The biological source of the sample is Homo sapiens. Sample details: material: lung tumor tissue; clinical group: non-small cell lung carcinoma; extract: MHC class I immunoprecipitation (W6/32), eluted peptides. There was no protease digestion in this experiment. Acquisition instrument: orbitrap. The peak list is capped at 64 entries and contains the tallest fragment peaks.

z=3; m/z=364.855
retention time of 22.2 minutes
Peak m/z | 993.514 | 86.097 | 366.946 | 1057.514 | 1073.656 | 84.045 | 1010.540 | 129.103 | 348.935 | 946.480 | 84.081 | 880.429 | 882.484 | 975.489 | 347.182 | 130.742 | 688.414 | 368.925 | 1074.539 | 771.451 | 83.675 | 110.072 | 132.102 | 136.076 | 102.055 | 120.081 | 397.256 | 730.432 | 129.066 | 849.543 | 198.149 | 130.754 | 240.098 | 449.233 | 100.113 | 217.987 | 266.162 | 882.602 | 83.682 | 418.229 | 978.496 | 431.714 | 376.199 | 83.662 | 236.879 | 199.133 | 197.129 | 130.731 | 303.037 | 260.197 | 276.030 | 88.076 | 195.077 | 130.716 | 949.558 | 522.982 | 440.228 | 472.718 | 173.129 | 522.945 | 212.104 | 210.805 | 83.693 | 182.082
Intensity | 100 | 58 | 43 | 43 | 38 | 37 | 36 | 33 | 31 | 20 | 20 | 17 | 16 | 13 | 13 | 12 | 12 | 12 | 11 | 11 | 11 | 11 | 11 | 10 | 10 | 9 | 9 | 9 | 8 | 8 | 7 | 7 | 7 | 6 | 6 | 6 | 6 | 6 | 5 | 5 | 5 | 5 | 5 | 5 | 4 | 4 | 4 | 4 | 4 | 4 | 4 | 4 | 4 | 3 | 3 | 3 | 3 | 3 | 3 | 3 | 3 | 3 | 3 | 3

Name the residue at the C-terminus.
Leucine or isoleucine (L/I)

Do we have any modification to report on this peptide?
Yes, specifically oxidation on M3.

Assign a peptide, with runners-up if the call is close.
  EQM(+15.99)YKHKL (99%)

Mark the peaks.
imm. E-H2O at 84.045, imm. K-NH3 at 84.081, imm. L/I at 86.097, a1 at 102.055, imm. H at 110.072, y1 at 132.102, imm. Y at 136.076, y3^2+ at 199.133, b2-H2O at 240.098, y2 at 260.197, y3 at 397.256, y6^2+ at 418.229, b7-NH3^2+ at 472.718, y5 at 688.414, y6-CH4SO at 771.451, y7-NH3 at 946.480